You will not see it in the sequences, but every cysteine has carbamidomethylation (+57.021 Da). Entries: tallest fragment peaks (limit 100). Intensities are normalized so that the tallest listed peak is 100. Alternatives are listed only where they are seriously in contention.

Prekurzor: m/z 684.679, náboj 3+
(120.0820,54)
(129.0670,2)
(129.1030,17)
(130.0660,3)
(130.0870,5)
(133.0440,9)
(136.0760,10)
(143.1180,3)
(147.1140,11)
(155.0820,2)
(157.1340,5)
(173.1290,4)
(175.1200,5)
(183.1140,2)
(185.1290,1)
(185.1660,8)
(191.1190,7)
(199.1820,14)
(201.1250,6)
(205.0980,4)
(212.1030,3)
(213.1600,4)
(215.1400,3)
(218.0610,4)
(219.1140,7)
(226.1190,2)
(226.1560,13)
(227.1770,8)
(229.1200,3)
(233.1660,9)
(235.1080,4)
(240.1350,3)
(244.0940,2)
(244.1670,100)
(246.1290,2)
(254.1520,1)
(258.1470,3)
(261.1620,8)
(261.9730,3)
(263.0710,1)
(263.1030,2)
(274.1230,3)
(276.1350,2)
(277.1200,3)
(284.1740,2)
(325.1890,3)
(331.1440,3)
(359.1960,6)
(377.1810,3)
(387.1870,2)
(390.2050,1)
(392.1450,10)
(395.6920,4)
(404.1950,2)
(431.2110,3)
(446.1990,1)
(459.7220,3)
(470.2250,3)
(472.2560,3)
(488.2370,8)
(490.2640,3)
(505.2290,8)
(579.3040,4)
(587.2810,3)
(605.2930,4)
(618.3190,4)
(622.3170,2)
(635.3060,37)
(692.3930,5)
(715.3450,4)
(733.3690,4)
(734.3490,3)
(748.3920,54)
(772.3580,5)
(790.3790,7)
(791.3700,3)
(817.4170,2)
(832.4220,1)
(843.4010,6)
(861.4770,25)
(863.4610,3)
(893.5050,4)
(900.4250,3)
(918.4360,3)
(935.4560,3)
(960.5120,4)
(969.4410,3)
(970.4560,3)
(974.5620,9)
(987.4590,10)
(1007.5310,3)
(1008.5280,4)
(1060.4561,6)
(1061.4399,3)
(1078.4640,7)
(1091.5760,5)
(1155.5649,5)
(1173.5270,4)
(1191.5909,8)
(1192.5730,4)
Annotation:
244.1670 → y2
120.0820 → immonium F
748.3920 → y6
635.3060 → y5
861.4770 → y7
129.1030 → y1-18
199.1820 → int LI-28
226.1560 → y2-18
147.1140 → y1
392.1450 → int FED
233.1660 → int IF-28
974.5620 → y8
133.0440 → immonium C(cam)
488.2370 → y4
227.1770 → int LI
505.2290 → int IFED
261.1620 → int IF
790.3790 → b8
191.1190 → a2
1078.4640 → b11
219.1140 → b2
1060.4561 → b11-18
359.1960 → y3
201.1250 → int LD-28
843.4010 → b9-18
130.0870 → y1-17
772.3580 → b8-18
218.0610 → int GC
605.2930 → b6
1173.5270 → b12-18
715.3450 → b7-18
472.2560 → b5-18
377.1810 → b4
1061.4399 → b11-17
229.1200 → int LD
490.2640 → b5
274.1230 → int CL
900.4250 → b10-18
470.2250 → y4-18
918.4360 → b10
587.2810 → b6-18
277.1200 → int FE
331.1440 → int GCL
215.1400 → int TL
246.1290 → int CL-28
129.0670 → int AG
244.0940 → int DQ
387.1870 → int GTLD
276.1350 → b3
390.2050 → int IFE
Candidate: FAGTLDQGAGCLIIFEDPK - 99%
Mods: only the fixed ones
Intensity explained: 74%
Bonds covered: 15 of 18
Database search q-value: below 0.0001
Neutral mass: 2051.015 Da

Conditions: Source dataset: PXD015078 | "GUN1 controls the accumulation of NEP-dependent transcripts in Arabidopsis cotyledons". Origin (species): Arabidopsis thaliana. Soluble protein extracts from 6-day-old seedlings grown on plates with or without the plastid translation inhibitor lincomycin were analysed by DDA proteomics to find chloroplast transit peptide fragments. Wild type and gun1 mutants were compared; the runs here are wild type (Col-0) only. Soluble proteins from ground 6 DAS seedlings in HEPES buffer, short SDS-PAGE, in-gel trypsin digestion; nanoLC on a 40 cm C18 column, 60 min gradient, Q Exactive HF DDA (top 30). Sample details: strain: Col-0; genotype: wild type; material: seedlings (cotyledons); treatment: lincomycin; time: 6 days after sowing; extract: soluble protein fraction. Digestion enzyme: trypsin.